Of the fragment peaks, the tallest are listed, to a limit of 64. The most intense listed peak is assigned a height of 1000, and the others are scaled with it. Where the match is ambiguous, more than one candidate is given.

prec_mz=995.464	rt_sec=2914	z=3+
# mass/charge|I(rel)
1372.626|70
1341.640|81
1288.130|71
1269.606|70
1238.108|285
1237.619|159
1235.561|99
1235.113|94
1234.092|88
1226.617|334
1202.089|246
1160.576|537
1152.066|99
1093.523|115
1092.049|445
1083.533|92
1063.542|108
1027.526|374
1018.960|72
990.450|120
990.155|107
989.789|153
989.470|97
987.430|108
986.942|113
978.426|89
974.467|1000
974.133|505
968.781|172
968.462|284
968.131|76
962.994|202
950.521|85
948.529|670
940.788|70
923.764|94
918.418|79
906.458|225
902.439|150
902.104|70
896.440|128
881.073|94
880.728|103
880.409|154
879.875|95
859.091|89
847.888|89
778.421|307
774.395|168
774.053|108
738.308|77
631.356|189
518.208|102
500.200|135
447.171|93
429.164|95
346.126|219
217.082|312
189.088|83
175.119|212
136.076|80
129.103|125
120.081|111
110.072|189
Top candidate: TDETAM(ox)HEELSNRLDYDGIFGTALNR (prob. 99%)
Mods: oxidation on M6
Explained intensity: 68%
Measured neutral mass: 2983.370 Da
Order not shown by the fragments: T1-D2, S11-L14, G18-I19, G21-N25
Ions assigned:
ion	m/z
imm H	110.072
imm F	120.081
imm Y	136.076
y1	175.119
a2	189.088
b2	217.082
b3	346.126
b4-H2O	429.164
b4	447.171
b5-H2O	500.200
b5	518.208
y6	631.356
b7-CH4SO	738.308
y7	778.421
b15++	879.875
y16++	906.458
y9	948.529
y17++	962.994
precursor-CH4SO+++	974.133
precursor-CH4SO+++ 13C	974.467
precursor-H2O+++	989.470
precursor-NH3+++	989.789
y18++	1027.526
y10	1063.542
y19-NH3++	1083.533
y19++	1092.049
y20-NH3++	1152.066
y20++	1160.576
y21-CH4SO++	1202.089
y11	1226.617
y21++	1234.092
y22++	1269.606
y12	1341.640

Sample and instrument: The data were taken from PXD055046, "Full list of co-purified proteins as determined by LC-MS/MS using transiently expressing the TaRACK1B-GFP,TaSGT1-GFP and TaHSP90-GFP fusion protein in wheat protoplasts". The sample material stems from Triticum aestivum. The sample: material: protoplasts; genotype: transient expression of TaSGT1-GFP; treatment: bait TaSGT1-GFP; time: 16 h after transfection; extract: immunoprecipitation eluate. The enzyme used for digestion was trypsin. Which fragmentation method? HCD.